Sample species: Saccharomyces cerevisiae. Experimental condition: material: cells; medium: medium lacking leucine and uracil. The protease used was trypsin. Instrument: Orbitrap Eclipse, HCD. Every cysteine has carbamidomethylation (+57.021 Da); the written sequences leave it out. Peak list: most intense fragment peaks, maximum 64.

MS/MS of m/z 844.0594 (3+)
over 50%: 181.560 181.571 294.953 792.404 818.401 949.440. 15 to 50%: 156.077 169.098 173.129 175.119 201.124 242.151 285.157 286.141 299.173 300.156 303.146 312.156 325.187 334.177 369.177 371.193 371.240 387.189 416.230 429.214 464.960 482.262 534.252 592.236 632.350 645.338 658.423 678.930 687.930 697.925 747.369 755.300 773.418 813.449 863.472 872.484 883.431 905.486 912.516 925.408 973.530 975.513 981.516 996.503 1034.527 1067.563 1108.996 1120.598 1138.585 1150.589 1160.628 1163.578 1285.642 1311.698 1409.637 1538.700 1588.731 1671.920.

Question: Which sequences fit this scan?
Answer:
- DSQGGFYK[Acetyl]QQDAEELFTQLFH | 99%

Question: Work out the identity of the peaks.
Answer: 156.077: y1 | 303.146: y2 | 416.230: y3 | 592.236: b6 | 645.338: y5 | 755.300: b7 | 792.404: y6 | 905.486: y7 | 925.408: b8 | 1034.527: y8 | 1163.578: y9 | 1588.731: y13-NH3

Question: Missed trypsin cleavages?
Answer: It has none.